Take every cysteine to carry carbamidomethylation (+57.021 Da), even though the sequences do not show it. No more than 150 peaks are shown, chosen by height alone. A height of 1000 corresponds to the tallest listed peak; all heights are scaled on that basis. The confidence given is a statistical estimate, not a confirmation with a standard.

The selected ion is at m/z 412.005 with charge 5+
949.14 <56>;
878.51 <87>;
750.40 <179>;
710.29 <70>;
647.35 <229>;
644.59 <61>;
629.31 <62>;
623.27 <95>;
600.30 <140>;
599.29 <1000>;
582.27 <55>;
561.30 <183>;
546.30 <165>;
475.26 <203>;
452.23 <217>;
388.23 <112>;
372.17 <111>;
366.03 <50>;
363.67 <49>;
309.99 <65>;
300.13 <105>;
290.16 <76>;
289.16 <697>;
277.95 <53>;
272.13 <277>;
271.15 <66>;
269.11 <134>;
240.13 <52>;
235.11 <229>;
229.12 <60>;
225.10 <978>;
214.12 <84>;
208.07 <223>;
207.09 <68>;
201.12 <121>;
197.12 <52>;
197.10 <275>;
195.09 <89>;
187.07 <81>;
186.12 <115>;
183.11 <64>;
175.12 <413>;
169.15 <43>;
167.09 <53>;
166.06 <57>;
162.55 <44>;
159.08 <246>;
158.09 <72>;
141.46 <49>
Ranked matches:
  DANRDDKNVLMHTASVNR - 0.90
PTMs: none; Formula: C82H138N30O30S; Explained intensity: 33%; Bonds covered: 7 of 17; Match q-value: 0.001; Protein: Enoyl-CoA hydratase/isomerase domain-containing protein (LtaPh_3633800, A0A640KUU3); Taxon: Leishmania tarentolae; Order not fixed by the main ion series: D1-A2, N3-H12
Explained peaks:
175.12 y1
289.16 y2
388.23 y3
475.26 y4
546.30 y5
647.35 y6
187.07 b2
158.09 y1-NH3
271.15 y2-H2O
272.13 y2-NH3
159.08 a2
290.16 y2 M+1

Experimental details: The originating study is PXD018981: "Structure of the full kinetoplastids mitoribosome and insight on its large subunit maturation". The study covers Leishmania tarentolae and Trypanosoma cruzi cruzi. Cleaved with trypsin. Data acquired on Q Exactive.